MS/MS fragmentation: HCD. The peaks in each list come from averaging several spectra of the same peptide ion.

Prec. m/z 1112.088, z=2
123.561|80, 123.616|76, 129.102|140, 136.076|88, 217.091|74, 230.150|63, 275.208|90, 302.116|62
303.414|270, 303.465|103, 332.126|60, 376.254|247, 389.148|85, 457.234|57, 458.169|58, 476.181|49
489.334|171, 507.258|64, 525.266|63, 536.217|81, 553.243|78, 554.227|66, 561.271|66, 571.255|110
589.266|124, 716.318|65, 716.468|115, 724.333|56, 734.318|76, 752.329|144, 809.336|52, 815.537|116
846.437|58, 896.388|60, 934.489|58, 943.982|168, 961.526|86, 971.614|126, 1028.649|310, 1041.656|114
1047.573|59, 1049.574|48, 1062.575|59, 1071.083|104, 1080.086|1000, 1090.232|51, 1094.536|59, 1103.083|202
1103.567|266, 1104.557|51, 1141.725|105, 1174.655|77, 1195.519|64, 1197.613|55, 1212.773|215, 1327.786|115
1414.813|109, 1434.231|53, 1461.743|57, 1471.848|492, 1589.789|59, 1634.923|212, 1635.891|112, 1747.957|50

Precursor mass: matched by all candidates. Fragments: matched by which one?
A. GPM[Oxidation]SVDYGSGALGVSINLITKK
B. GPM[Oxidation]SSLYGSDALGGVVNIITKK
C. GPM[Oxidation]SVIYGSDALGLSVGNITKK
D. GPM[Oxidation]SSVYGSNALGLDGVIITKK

Option B, GPM[Oxidation]SSLYGSDALGGVVNIITKK. Series b and y, matched ions: 7 for A, 23 for B, 6 for C and 8 for D.

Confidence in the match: high, 99%
Labelled peaks: 129.10 y1-H2O+ | 136.08 Imm-Y | 230.15 internal-TK | 275.21 y2+ | 302.12 b3+ | 332.13 internal-PM[Oxidation]S | 376.25 y3+ | 389.15 b4+ | 458.17 b5-H2O+ | 476.18 b5+ | 489.33 y4+ | 525.27 b6-CH4SO+ | 561.27 a6+ | 571.26 b6-H2O+ | 589.27 b6+ | 716.47 y6+ | 724.33 a7+ | 734.32 b7-H2O+ | 752.33 b7+ | 809.34 b8+ | 815.54 y7+ | 896.39 b9+ | 961.53 y19++ | 971.61 y9+ | 1028.65 y10+ | 1080.09 precursor-CH4SO++ | 1103.08 precursor-H2O++ | 1103.57 precursor-NH3++ | 1141.73 y11+ | 1195.52 b12+ | 1212.77 y12+ | 1327.79 y13+ | 1414.81 y14+ | 1471.85 y15+ | 1634.92 y16+ | 1747.96 y17+